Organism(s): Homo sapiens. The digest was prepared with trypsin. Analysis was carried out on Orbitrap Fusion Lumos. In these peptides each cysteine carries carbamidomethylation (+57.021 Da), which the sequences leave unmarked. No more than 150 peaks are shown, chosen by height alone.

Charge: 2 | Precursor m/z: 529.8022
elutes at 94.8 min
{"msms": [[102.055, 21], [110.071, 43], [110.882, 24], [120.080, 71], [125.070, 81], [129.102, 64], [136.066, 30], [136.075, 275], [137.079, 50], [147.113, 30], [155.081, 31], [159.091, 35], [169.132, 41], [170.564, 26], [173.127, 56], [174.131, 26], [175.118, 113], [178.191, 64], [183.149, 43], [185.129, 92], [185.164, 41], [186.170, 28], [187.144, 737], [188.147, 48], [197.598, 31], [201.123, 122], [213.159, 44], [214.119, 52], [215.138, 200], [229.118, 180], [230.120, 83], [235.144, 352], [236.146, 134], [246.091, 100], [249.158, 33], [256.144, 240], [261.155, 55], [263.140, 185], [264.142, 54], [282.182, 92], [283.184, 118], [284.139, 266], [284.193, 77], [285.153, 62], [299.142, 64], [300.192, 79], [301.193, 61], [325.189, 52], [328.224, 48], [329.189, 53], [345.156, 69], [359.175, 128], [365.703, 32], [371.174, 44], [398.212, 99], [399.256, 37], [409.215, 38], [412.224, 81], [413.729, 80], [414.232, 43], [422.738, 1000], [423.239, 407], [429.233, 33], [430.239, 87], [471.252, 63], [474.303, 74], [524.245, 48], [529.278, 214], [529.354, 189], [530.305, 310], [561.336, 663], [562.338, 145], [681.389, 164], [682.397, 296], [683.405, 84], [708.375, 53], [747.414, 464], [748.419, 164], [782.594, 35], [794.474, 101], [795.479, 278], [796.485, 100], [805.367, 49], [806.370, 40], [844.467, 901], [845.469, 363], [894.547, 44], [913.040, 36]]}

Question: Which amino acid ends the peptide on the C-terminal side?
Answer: The residue is arginine (R).

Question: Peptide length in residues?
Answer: Residues: 9.

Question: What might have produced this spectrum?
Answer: TLPWSSVLR (confidence 0.99)

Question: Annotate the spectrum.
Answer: imm(W) at 159.091 | y1 at 175.118 | int VL-28 at 185.164 | a2 at 187.144 | a2 iso1 at 188.147 | int VL at 213.159 | b2 at 215.138 | int PW-28 at 256.144 | int SVL-18 at 282.182 | int PW at 284.139 | a3 at 284.193 | int SVL at 300.192 | y7-18^2 at 413.729 | y7-18^2 iso1 at 414.232 | y7^2 at 422.738 | y7^2 iso1 at 423.239 | y4 at 474.303 | y5 at 561.336 | y5 iso1 at 562.338 | y6 at 747.414 | y6 iso1 at 748.419 | y7 at 844.467 | y7 iso1 at 845.469

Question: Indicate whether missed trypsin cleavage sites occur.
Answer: There are none.

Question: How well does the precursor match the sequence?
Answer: m/z calculated: 529.8033. Resulting error: -2.1 ppm.

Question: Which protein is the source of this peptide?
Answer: TBC1 domain family member 10A (TBC1D10A, Q9BXI6), residues 282 to 290.